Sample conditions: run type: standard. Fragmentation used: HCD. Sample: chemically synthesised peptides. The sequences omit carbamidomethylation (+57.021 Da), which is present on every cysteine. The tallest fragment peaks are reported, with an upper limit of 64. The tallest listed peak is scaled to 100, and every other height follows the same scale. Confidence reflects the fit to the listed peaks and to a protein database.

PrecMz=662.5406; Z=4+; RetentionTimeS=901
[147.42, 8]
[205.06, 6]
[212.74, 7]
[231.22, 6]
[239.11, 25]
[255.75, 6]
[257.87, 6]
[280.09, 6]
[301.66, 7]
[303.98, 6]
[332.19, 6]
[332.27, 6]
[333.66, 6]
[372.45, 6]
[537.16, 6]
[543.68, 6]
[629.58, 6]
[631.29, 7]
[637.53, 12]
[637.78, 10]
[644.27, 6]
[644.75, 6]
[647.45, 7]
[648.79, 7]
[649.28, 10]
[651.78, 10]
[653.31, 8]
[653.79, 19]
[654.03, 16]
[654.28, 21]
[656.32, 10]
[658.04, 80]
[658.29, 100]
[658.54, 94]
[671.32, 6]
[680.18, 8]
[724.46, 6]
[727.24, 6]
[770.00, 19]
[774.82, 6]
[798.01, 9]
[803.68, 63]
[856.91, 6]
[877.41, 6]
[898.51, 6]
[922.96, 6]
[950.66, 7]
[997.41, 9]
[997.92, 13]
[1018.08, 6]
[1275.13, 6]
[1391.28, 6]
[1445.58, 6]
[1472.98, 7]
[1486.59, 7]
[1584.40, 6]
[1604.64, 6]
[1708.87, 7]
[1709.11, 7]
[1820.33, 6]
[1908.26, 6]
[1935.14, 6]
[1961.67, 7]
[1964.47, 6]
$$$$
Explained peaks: 997.41 [y16^2], 770.00 [y19^3 +GEK], 803.68 [y20^3 +T], 239.11 [b2 +TH], 629.58 [b16^3], 658.04 [precursor-H2O^4], 658.29 [precursor-NH3^4], 658.54 [precursor-NH3^4 isotope], 997.92 [y16^2 isotope]
Plausible peptides:
1) THTGEKPYACDHCEEAFSHKSR	60%
2) another sequence or form	40%